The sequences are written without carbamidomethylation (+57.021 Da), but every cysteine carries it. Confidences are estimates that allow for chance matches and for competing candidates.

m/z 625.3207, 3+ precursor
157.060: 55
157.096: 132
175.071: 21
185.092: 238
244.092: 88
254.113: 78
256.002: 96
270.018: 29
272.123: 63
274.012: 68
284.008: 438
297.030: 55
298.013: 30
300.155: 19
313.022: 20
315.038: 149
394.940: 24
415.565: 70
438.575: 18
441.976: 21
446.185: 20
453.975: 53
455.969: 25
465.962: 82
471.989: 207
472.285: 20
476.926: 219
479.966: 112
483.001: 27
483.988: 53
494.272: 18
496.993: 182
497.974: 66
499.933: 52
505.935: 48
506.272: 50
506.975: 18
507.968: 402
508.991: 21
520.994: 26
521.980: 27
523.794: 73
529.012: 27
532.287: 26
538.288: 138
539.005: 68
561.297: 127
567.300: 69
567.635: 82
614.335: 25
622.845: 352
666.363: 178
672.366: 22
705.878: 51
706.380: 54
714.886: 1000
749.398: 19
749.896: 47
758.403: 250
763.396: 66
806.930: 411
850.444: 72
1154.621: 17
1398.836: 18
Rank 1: SSSPSPSPTPSPHRPSIR (0.90)
Calculated monoisotopic mass: 1872.9442 Da
Error: -2.1 ppm
Intensity explained: 53%
Bonds covered: 8 of 17
Precursor neutral mass: 1872.940 Da
Residues whose order the peaks leave open: P8-T9, P10-R14, P15-R18
Fragment matches: 157.060 = b2-H2O, 157.096 = internal SP-CO, 175.071 = b2, 185.092 = internal SP, 244.092 = b3-H2O, 254.113 = internal SSP-H2O, 272.123 = internal SSP, 446.185 = b5, 472.285 = y4, 523.794 = y9^2+, 538.288 = y15^3+, 567.300 = y16^3+, 567.635 = y16^3+ isotope, 614.335 = y11-NH3^2+, 622.845 = y11^2+, 666.363 = y12^2+, 705.878 = y13-H2O^2+, 706.380 = y13-H2O^2+ isotope, 714.886 = y13^2+, 749.398 = y14-H2O^2+, 749.896 = y14-NH3^2+, 758.403 = y14^2+, 806.930 = y15^2+, 850.444 = y16^2+

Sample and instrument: Species: Homo sapiens. Fragmentation used: HCD.